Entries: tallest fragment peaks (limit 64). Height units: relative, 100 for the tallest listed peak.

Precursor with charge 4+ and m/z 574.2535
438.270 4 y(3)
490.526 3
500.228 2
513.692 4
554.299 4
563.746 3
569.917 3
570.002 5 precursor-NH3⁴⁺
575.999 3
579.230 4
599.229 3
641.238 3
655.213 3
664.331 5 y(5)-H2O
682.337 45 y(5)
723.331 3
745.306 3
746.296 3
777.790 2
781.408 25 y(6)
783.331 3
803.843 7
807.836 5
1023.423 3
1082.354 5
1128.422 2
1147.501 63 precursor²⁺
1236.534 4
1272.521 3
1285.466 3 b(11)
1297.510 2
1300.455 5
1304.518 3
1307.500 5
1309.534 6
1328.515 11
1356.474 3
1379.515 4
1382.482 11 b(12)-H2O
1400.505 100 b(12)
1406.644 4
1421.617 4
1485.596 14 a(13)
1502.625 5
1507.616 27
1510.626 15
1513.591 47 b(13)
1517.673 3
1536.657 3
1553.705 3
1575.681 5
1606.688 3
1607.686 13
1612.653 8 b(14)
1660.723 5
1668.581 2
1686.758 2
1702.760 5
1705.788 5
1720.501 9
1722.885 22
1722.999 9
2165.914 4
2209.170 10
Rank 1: TSQNSELNNMQDLVEDYKK with a calcium ion in place of two protons (+37.947 Da) (unlocalised)
Estimated probability: 0.40
Could also be: something else (prob. 0.60)

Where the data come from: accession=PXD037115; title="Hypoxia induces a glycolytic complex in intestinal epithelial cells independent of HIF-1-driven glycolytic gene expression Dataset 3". The sample was obtained from Homo sapiens. Recorded for this sample: strain: Caco-2; material: cells. Cleaved with trypsin. Spectrometer: Q Exactive. Fragments with a clear isotope pattern were recalculated as singly charged ions.